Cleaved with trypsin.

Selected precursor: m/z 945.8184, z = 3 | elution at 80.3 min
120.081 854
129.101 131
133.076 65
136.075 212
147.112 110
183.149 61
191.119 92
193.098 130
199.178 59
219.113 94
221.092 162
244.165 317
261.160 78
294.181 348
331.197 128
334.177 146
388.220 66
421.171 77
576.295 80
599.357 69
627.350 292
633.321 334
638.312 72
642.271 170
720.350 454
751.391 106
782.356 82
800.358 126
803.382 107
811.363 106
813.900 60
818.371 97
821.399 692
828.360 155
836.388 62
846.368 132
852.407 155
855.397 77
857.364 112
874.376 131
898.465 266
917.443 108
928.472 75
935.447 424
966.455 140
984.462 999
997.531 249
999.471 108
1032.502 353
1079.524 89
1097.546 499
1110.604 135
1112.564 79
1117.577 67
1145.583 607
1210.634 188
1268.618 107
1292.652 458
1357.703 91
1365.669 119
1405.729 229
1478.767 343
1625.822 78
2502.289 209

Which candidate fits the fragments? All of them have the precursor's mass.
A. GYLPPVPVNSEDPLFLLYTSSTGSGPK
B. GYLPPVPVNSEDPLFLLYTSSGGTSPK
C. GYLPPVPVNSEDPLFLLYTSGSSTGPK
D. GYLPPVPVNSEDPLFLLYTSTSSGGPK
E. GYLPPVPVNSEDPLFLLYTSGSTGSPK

Which one? E, GYLPPVPVNSEDPLFLLYTSGSTGSPK. A count of matched b and y ions gives 18 for A, 18 for B, 18 for C, 17 for D and 20 for E.

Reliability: secure
Peak annotations:
  120.081 immonium F
  129.101 y1-H2O
  136.075 immonium Y
  147.112 y1
  193.098 a2
  221.092 b2
  244.165 y2
  261.160 LF internal
  294.181 PPV internal
  331.197 y3
  334.177 b3
  388.220 y4
  576.295 y6
  599.357 a6
  627.350 b6
  633.321 y7
  642.271 PVNSED internal
  720.350 y8
  803.382 y9-H2O
  821.399 y9
  966.455 y10-H2O
  984.462 y10
  1097.546 y11
  1145.583 y22-H2O++
  1210.634 y12
  1268.618 b12
  1357.703 y13
  1365.669 b13
  1478.767 b14
  1625.822 b15
  2502.289 y24